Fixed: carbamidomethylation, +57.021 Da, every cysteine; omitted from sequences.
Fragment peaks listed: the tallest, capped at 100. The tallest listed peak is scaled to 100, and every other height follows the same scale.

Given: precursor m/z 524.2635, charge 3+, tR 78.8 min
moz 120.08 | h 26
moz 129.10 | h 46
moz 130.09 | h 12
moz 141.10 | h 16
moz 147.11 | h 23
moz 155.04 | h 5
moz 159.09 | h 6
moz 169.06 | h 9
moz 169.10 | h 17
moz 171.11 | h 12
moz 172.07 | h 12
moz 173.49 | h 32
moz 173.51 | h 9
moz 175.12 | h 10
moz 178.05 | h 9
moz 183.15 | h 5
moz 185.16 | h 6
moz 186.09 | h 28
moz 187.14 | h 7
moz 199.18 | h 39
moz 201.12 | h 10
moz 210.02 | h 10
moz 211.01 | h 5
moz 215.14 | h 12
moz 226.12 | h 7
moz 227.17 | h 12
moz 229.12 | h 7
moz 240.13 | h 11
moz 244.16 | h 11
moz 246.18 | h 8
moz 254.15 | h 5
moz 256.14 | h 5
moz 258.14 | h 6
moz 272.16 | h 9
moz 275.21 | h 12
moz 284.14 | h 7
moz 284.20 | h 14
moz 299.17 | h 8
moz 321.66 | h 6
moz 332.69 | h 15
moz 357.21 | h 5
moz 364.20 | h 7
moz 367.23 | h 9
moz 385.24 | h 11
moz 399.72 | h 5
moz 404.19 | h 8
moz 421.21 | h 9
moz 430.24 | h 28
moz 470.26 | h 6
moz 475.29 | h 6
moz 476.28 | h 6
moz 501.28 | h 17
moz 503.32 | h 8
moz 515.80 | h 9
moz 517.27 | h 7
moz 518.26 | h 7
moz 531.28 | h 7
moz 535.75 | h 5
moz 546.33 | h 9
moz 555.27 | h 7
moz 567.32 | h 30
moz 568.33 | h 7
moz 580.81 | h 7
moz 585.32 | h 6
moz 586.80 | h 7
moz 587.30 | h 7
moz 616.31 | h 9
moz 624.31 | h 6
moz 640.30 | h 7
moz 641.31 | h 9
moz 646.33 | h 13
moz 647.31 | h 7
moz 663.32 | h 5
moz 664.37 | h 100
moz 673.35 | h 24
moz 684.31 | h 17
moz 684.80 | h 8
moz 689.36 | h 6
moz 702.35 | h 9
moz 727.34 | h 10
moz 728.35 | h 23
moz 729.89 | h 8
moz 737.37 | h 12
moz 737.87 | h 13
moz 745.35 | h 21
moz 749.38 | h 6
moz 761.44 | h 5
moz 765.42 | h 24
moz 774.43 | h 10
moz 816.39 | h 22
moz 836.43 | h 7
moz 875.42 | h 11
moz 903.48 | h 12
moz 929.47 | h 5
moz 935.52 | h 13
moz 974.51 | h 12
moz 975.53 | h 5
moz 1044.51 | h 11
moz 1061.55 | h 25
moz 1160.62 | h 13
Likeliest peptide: PATEKDLAEDAPWK (99%)
Chemical formula: C70H107N17O24; Calculated monoisotopic mass: 1569.7675 Da; Matched intensity: 27%; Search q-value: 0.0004; Protein's organism: Mus musculus; Observed mass: 1569.769 Da; Specificity: one end was not made by the enzyme
Matched peaks: y1 (147.11), y3 (430.24), y4 (501.28), y5 (616.31), y6 (745.35), y7 (816.39), y8 (929.47), y9 (1044.51), y10++ (586.80), y13++ (737.37), b2 (169.10), b6++ (321.66), b10++ (535.75), y1-H2O (129.10), y1-NH3 (130.09), y6-H2O (727.34), y13-H2O++ (728.35), b6-H2O (624.31), a2 (141.10), parent-H2O+++ (518.26), KDL internal (357.21), imm. W (159.09), y10++ isotope (587.30), y13++ isotope (737.87)

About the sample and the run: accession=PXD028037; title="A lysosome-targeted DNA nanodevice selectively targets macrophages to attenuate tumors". The sample originates from Mus musculus. The enzyme used for digestion was trypsin. Instrument: Orbitrap Fusion Lumos, HCD.